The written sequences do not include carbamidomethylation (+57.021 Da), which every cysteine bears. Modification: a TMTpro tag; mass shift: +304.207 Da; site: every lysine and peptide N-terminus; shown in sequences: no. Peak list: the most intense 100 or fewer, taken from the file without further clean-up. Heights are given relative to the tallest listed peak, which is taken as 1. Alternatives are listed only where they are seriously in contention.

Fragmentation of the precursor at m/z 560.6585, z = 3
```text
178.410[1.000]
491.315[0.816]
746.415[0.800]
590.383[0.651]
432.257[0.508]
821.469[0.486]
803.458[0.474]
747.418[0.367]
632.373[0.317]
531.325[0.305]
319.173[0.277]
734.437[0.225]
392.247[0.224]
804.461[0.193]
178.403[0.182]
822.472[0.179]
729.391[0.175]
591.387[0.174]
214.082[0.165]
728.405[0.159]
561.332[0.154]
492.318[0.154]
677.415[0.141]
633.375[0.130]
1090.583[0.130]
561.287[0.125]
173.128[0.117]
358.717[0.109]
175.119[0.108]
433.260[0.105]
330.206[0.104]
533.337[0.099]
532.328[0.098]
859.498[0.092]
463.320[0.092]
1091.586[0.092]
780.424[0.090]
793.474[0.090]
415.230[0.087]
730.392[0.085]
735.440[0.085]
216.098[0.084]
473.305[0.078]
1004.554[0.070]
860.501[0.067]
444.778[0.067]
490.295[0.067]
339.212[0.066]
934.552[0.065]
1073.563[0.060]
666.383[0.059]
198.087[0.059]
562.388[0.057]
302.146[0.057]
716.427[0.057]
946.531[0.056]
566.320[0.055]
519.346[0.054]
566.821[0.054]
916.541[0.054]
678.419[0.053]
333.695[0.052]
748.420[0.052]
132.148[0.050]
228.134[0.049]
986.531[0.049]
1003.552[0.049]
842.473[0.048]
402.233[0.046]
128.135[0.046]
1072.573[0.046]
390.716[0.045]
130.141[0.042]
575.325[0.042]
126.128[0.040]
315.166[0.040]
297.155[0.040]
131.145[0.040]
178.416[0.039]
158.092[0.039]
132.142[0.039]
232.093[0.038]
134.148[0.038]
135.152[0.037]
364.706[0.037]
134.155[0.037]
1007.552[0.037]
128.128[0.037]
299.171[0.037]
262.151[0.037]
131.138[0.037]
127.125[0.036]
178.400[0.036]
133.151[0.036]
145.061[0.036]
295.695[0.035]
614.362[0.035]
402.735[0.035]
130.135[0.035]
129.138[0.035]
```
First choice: SVVSGSINTVLGSR
Probability: 99%
Competing matches: none in contention
Mods: only the fixed ones; Chemical formula: C65[13C]7H127N19[15N]2O24; Error: -0.1 ppm; Explained intensity: 78%; Neutral mass: 1678.954 Da; Order taken from the database: none
Assigned peaks:
491.32,b2
746.42,y7
590.38,b3
432.26,y4
821.47,b6
803.46,b6-H2O
747.42,y7 isotope
632.37,y6
531.33,y5
319.17,y3
734.44,b5
392.25,b1
804.46,b6-H2O isotope
822.47,b6 isotope
729.39,y7-NH3
591.39,b3 isotope
214.08,int. SGS-H2O
728.41,y7-H2O
492.32,b2 isotope
677.42,b4
633.38,y6 isotope
1090.58,y11
175.12,y1
433.26,y4 isotope
532.33,y5 isotope
859.50,y8
463.32,a2
1091.59,y11 isotope
793.47,a6
415.23,y4-NH3
730.39,y7-NH3 isotope
735.44,b5 isotope
216.10,int. NT
473.31,b2-H2O
860.50,y8 isotope
934.55,b7
1073.56,y11-NH3
198.09,int. NT-H2O
562.39,a3
302.15,y3-NH3
716.43,b5-H2O
946.53,y9
916.54,b7-H2O
678.42,b4 isotope
748.42,y7 2nd isotope
132.15,reporter ion
228.13,int. IN
986.53,y10-NH3
1003.55,y10
842.47,y8-NH3
128.14,reporter ion
1072.57,y11-H2O
130.14,reporter ion
126.13,reporter ion
315.17,int. SIN
297.16,int. SIN-H2O
131.15,reporter ion
158.09,y1-NH3
132.14,reporter ion
232.09,int. SGS
134.15,reporter ion
135.15,reporter ion
364.71,y7-H2O(2+)
134.16,reporter ion
128.13,reporter ion
262.15,y2
131.14,reporter ion
127.13,reporter ion
133.15,reporter ion
145.06,int. SG
614.36,y6-H2O
130.14,reporter ion
129.14,reporter ion

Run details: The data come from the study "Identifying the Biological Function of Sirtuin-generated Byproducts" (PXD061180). The biological material was derived from Homo sapiens. The protease here was trypsin. Fragment spectra were generated by HCD and measured on Orbitrap Fusion Lumos.